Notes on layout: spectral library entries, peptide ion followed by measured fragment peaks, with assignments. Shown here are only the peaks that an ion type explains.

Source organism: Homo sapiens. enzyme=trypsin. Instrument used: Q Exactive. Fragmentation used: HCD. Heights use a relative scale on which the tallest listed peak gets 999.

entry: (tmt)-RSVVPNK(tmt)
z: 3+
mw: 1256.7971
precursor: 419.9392
mzs: [193.639,230.170,237.155,286.688,294.189,336.223,376.275,456.278,490.319,555.345,572.371,587.370,643.447,654.410,671.440]
intensities: [44,999,161,141,119,93,577,127,261,167,35,433,33,86,83]
assignment: ["b1++","tag ion","b2++","b3++","y3++","b4++","y1","b2-NH3","y2","b3-NH3","b3","y3","a4","b4-NH3","b4"]
Match probability: 99%

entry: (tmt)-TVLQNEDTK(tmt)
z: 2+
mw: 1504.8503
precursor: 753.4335
mzs: [230.170,303.223,331.218,376.275,402.291,412.275,430.286,477.323,543.370,592.349,643.433,671.428,721.395,744.428,744.924,785.470,835.435,914.513,945.478,946.470,963.494,1029.543,1076.580,1175.654]
intensities: [999,216,586,389,223,41,614,879,409,150,67,155,77,79,145,57,264,71,61,162,155,332,236,86]
assignment: ["tag ion","a1","b1","y1","a2","b2-H2O","b2","y2","b3","y3","a4","b4","y4","p-H2O++","p-NH3++","b5","y5","b6","y6-H2O","y6-NH3","y6","b7","y7","y8"]
Match probability: 99%

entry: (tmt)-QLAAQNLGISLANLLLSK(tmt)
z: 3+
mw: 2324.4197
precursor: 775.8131
mzs: [230.171,299.172,358.229,376.276,463.308,471.315,542.351,576.392,613.391,689.476,741.447,855.490,968.572,987.642,1025.594,1138.680,1207.701]
intensities: [615,75,101,999,648,114,296,389,257,341,277,385,136,84,335,81,69]
assignment: ["tag ion","internal-LAN","b1","y1","y2","b2","b3","y3","b4","y4","b5","b6","b7","y7","b8","b9","b10-H2O"]
Match probability: 99%

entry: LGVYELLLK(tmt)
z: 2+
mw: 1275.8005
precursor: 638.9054
mzs: [136.076,171.113,199.180,215.139,227.175,230.170,235.144,243.134,263.139,265.118,270.181,293.113,320.160,338.207,356.218,359.249,376.275,392.181,406.196,449.203,489.359,534.290,562.286,602.443,715.527,826.558,844.568,1007.632]
intensities: [432,102,69,35,53,383,101,53,82,161,160,403,53,18,21,21,921,59,172,60,999,54,20,678,399,77,206,104]
assignment: ["immonium Y","b2","internal-LL-CO","internal-EL-CO","internal-LL","tag ion","internal-VY-CO","internal-EL","internal-VY","internal-YE-CO","b3","internal-YE","internal-GVY","internal-ELL-H2O","internal-ELL","y1-NH3","y1","internal-VYE","internal-YEL","internal-GVYE","y2","a5","b5","y3","y4","y5-H2O","y5","y6"]
Match probability: 99%